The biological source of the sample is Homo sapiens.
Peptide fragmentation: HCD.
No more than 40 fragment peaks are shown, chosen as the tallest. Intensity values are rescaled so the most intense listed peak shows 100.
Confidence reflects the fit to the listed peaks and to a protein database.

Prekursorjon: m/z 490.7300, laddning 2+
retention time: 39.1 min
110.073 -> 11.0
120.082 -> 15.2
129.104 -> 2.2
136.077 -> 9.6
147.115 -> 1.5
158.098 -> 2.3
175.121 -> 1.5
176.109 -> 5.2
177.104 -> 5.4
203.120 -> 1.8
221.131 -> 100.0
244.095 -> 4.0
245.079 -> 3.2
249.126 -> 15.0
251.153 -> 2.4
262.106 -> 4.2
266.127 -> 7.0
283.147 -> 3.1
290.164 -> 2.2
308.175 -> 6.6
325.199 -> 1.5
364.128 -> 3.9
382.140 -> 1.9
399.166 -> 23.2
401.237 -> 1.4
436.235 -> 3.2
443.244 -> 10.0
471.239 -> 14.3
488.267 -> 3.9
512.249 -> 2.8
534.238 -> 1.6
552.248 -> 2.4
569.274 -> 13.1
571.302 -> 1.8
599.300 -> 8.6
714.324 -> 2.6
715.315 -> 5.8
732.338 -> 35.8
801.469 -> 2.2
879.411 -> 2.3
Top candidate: TFYGLHQD
How sure: 0.99
PTMs: none
Chemical formula: C45H61N11O14
Precursor mass error: +5.6 ppm
Matched intensity: 83%
Precursor neutral mass: 979.445 Da
Order not shown by the fragments: Q7-D8
Annotation:
  110.073 Imm-H
  120.082 Imm-F
  136.077 Imm-Y
  221.131 a2
  244.095 y2-H2O
  245.079 y2-NH3
  249.126 b2
  251.153 internal-LH
  262.106 y2
  266.127 internal-HQ
  308.175 internal-GLH
  382.140 y3-NH3
  399.166 y3
  436.235 internal-GLHQ
  471.239 internal-YGLH
  512.249 y4
  552.248 y5-NH3
  569.274 y5
  714.324 y6-H2O
  715.315 y6-NH3
  732.338 y6
  879.411 y7